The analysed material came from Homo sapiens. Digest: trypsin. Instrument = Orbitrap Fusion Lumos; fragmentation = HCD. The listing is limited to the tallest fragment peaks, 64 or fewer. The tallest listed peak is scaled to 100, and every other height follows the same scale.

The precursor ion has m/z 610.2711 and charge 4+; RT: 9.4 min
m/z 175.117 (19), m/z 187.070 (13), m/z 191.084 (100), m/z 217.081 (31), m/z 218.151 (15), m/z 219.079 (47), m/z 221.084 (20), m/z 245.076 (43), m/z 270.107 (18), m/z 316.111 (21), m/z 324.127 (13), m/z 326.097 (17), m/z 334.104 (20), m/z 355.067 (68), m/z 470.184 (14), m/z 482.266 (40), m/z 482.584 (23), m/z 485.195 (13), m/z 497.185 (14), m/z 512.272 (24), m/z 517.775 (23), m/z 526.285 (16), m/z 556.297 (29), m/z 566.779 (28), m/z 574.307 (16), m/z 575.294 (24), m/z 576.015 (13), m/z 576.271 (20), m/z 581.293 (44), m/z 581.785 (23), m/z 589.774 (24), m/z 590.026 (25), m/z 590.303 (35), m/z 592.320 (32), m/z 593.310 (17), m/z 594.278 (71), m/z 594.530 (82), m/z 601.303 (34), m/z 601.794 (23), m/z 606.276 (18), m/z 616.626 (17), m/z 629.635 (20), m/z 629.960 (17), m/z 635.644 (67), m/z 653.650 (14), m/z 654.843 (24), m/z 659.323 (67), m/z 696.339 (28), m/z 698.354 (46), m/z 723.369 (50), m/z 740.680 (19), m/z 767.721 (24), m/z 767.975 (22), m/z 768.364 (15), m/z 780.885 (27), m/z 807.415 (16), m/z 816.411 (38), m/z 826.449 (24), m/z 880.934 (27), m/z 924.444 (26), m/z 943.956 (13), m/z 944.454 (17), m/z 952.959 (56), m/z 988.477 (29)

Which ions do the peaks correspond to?
218.151 = y2, 654.843 = y12²⁺, 723.369 = y13²⁺, 482.584 = y13³⁺, 780.885 = y14²⁺, 816.411 = y15²⁺, 880.934 = y16²⁺, 924.444 = y17²⁺, 616.626 = y17³⁺, 952.959 = y18²⁺, 635.644 = y18³⁺, 988.477 = y19²⁺, 659.323 = y19³⁺, 740.680 = y21³⁺, 219.079 = b2, 334.104 = b3, 943.956 = y18-H2O²⁺, 944.454 = y18-NH3²⁺, 191.084 = a2, 594.278 = prec-CH4SO⁴⁺, 594.530 = prec-CH4SO⁴⁺+i

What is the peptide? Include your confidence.
M(ox)ADEAGSEADHEGTHSTKRGHAK, confident